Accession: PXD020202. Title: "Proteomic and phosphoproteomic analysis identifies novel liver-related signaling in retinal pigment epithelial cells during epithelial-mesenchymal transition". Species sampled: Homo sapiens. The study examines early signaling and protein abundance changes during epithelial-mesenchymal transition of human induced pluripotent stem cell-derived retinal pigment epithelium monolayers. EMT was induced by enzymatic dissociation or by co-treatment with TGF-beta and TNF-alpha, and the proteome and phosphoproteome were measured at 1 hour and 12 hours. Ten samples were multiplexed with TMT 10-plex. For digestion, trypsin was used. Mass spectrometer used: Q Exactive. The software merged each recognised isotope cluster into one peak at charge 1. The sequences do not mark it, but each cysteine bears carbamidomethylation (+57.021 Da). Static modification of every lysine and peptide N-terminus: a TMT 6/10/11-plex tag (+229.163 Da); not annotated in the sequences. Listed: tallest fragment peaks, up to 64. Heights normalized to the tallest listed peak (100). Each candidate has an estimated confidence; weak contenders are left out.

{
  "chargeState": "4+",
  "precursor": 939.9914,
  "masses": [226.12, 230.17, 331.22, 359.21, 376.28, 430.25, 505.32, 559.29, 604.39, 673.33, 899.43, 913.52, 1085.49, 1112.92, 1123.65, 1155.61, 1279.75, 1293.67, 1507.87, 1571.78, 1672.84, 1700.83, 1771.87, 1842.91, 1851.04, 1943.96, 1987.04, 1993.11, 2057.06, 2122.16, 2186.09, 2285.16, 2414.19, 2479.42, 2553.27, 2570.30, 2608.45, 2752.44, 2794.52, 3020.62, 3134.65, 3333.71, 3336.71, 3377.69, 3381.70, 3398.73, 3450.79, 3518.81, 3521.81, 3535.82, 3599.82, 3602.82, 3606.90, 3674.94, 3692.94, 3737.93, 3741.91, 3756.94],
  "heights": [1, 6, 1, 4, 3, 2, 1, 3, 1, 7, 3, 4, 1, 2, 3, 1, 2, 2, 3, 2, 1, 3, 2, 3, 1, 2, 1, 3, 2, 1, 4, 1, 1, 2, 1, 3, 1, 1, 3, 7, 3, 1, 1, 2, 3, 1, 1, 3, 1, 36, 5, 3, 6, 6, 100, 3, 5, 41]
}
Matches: {"EAENPEGEEKEAATLEVERPLPM(ox)EVEK": 0.99}
Modifications: oxidation on M23 | Calculated monoisotopic mass: 3755.9384 Da | Mass error: -0.5 ppm | Explained intensity: 41% | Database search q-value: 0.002 | Species: Homo sapiens | Precursor neutral mass: 3755.936 Da
Fragment annotation: 230.17 -> intact tag, 331.22 -> a1+, 359.21 -> b1+, 376.28 -> y1+, 430.25 -> b2+, 505.32 -> y2+, 559.29 -> b3+, 604.39 -> y3+, 673.33 -> b4+, 899.43 -> b6+, 913.52 -> y6-CH4SO+, 1085.49 -> b8+, 1123.65 -> y8-CH4SO+, 1279.75 -> y9-CH4SO+, 1507.87 -> y11-CH4SO+, 1571.78 -> b10+, 1672.84 -> a11+, 1700.83 -> b11+, 1771.87 -> b12+, 1842.91 -> b13+, 1851.04 -> y14-CH4SO+, 1943.96 -> b14+, 1993.11 -> y16-CH4SO+, 2122.16 -> y17-CH4SO+, 2186.09 -> b16+, 2285.16 -> b17+, 2414.19 -> b18+, 2479.42 -> y18-CH4SO+, 2553.27 -> b19-NH3+, 2570.30 -> b19+, 2608.45 -> y19-CH4SO+, 2794.52 -> y21-CH4SO+, 3020.62 -> y23-CH4SO+, 3134.65 -> y24-CH4SO+, 3398.73 -> y26+, 3756.94 -> precursor+